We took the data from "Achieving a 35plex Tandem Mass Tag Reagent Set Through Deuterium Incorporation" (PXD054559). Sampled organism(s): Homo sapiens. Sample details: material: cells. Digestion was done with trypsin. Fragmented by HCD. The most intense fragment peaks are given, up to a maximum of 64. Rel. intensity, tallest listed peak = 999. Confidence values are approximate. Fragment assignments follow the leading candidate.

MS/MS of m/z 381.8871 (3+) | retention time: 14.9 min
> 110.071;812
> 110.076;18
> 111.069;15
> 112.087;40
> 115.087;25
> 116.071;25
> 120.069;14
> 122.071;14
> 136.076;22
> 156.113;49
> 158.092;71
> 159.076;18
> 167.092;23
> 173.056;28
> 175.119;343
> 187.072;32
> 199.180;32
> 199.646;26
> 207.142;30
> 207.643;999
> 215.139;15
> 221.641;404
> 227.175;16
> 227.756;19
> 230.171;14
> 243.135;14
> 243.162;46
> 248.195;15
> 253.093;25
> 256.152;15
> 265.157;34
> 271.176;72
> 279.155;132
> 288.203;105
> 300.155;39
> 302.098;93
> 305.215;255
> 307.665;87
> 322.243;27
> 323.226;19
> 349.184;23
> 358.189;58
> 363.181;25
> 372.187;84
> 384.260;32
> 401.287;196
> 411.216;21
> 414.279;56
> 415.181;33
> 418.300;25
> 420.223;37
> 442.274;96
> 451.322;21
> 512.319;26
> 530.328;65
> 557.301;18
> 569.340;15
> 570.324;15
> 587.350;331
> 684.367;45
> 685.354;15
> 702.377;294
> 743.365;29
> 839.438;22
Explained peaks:
m/z 175.119: y1
m/z 288.203: y2
m/z 401.287: y3
m/z 530.328: y4
m/z 587.350: y5
m/z 702.377: y6
m/z 442.274: b1
m/z 221.641: b1++
m/z 557.301: b2
m/z 279.155: b2++
m/z 307.665: b3++
m/z 743.365: b4
m/z 372.187: b4++
m/z 158.092: y1-NH3
m/z 271.176: y2-NH3
m/z 384.260: y3-NH3
m/z 512.319: y4-H2O
m/z 569.340: y5-H2O
m/z 570.324: y5-NH3
m/z 684.367: y6-H2O
m/z 685.354: y6-NH3
m/z 363.181: b4-H2O++
m/z 414.279: a1
m/z 159.076: GE-CO internal
m/z 173.056: DG internal
m/z 187.072: GE internal
m/z 199.180: LL-CO internal
m/z 215.139: EL-CO internal
m/z 227.175: LL internal
m/z 243.135: EL internal
m/z 300.155: GEL internal
m/z 302.098: DGE internal
m/z 415.181: DGEL internal
m/z 110.071: Imm-H
m/z 112.087: Imm-R-NH3
m/z 305.215: cleaved tag
Proposed peptide: [+304.2071]-HDGELLR, probability 99%
Chemical formula: C43[13C]7H83N13[15N]2O15; Calculated monoisotopic mass: 1142.6369 Da; Mass error: +2.3 ppm; Share of listed intensity explained: 70%; Backbone bonds with an ion: 6 of 6; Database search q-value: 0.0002; Protein: Chromodomain-helicase-DNA-binding protein 8 (CHD8, Q9HCK8); Species: Homo sapiens